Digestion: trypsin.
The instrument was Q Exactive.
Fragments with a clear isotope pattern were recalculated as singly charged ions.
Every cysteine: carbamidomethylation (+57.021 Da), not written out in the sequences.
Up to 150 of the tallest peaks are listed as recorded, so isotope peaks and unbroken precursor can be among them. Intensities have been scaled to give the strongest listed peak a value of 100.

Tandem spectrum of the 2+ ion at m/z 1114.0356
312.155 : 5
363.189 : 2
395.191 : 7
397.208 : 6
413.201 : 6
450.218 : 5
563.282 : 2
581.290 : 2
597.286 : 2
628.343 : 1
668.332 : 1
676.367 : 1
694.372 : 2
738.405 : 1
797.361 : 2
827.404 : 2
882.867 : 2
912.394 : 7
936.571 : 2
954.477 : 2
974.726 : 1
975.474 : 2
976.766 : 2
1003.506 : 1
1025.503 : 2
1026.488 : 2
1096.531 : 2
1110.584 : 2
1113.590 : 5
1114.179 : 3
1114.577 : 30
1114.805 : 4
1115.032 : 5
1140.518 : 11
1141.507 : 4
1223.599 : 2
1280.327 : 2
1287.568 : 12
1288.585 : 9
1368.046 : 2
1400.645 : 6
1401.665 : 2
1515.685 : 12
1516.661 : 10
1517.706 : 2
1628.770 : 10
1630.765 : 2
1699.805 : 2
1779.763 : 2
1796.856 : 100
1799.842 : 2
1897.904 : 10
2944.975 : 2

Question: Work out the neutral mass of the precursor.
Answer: Take the m/z, subtract 1.00728, multiply what remains by 2, and you get 2226.057 Da.

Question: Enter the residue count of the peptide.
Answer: A total of 20 residues.

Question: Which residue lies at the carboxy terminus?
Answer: Lysine, i.e. K.

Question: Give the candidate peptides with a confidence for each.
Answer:
1) ELSTPALDLFDLDEAFSSEK [99%]

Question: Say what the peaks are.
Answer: 1796.86 (y16) | 1287.57 (y11) | 1515.69 (y13) | 1140.52 (y10) | 1628.77 (y14) | 1897.90 (y17) | 912.39 (y8) | 397.21 (PALD internal) | 413.20 (b4-H2O) | 1400.65 (y12) | 450.22 (y4) | 312.16 (b3-H2O) | 581.29 (b6-H2O) | 797.36 (y7) | 597.29 (y5) | 1699.81 (y15) | 1630.77 (b15) | 694.37 (b7-H2O) | 363.19 (y3) | 827.40 (b8) | 668.33 (y6)

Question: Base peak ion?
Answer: For m/z 1796.856, the assignment is y16: the last 16 residues (PALDLFDLDEAFSSEK), charge 1+.

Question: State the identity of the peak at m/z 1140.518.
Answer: m/z 1140.518: y10, the last 10 residues (DLDEAFSSEK), charge 1+.

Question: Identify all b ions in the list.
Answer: b8 and b15.

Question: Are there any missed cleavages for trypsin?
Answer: None.